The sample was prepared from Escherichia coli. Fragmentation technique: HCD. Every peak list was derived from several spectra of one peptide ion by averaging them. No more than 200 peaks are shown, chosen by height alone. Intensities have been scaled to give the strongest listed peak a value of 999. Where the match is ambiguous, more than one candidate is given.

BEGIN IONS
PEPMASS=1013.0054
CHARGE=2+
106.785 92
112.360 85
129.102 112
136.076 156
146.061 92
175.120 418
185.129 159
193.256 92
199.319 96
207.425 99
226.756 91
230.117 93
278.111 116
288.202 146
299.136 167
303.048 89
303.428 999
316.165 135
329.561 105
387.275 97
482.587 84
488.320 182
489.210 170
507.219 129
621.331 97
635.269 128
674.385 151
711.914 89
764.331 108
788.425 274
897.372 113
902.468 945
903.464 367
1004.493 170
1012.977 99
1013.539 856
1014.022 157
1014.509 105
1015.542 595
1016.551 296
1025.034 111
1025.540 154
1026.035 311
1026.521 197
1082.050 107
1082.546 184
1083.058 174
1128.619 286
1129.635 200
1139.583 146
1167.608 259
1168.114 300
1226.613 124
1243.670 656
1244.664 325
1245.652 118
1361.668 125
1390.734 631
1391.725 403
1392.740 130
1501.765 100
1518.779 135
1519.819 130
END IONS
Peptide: AGTSW[+3.9949]QFDLLNNGETVLR
Certainty: high, 99%
Share of listed intensity explained: 56%
Backbone bonds with an ion: 13 of 17
Residues the ladder does not order: A1-T3, S4-W5, G13-E14
Annotated peaks:
y1 175.120
y2 288.202
y3 387.275
y4 488.320
y6 674.385
y7 788.425
y8 902.468
y9 1015.542
y10 1128.619
y11 1243.670
y12 1390.734
y13 1518.779
b3 230.117
b5 507.219
b6 635.269
b8 897.372
y11-NH3 1226.613
y13-NH3 1501.765
b4-H2O 299.136
b5-H2O 489.210
b7-H2O 764.331
precursor-NH3^2 1004.493
int. SW[+3.9949] 278.111
y8+i 903.464
y9+i 1016.551
y10+i 1129.635
y11+i 1244.664
y11+2i 1245.652
y12+i 1391.725
y12+2i 1392.740